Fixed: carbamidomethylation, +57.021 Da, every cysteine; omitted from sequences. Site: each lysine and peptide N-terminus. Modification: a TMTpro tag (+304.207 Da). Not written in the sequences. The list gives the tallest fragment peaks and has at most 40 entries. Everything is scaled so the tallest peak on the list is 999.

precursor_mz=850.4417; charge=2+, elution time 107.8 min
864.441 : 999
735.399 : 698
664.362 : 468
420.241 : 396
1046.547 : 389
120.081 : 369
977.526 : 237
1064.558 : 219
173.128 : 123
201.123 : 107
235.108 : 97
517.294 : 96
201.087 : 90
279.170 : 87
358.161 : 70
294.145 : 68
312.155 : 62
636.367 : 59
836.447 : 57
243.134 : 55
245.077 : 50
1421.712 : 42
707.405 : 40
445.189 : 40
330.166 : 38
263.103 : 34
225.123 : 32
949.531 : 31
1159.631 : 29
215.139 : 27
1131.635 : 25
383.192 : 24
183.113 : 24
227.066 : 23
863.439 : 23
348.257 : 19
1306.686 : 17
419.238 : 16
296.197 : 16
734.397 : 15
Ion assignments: 279.170 [y2+ +FL], 836.447 [y7+], 420.241 [b1+ +D], 517.294 [b2+ +P], 664.362 [b3+ +F], 735.399 [b4+ +A], 864.441 [b5+ +E], 977.526 [b6+ +L], 1064.558 [b7+ +S], 1306.686 [b9+ +LE], 1421.712 [b10+ +D], 1046.547 [b7-H2O+], 1159.631 [b8-H2O+], 636.367 [a3+], 707.405 [a4+], 949.531 [a6+], 173.128 [internal LS-CO], 183.113 [internal LS-H2O], 201.087 [internal AE], 201.123 [internal LS], 215.139 [internal EL-CO], 225.123 [internal EL-H2O], 227.066 [internal ED-H2O], 235.108 [internal DF-CO], 243.134 [internal EL], 245.077 [internal ED], 263.103 [internal DF], 312.155 [internal ELS-H2O], 330.166 [internal ELS], 358.161 [internal LED], 120.081 [Imm-F]
Best hit: DPFAELSLEDFL (confident)
Modified residues: only the fixed ones
Chemical formula: C73[13C]7H119N13[15N]2O25
Theoretical neutral mass: 1698.8677 Da
Mass error: +0.7 ppm
Bond coverage: 9 of 11
Organism: Rattus norvegicus
Neutral mass: 1698.869 Da
Residues the ladder does not order: L8-E9, F11-L12

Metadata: Sample species: Rattus norvegicus. Sample details: material: hippocampus; time: aged (70 weeks old at start); tmt mix: ethanol gavage and water gavage rats; fraction: 20. Peptides were generated by digestion with trypsin. Which instrument? Q Exactive HF.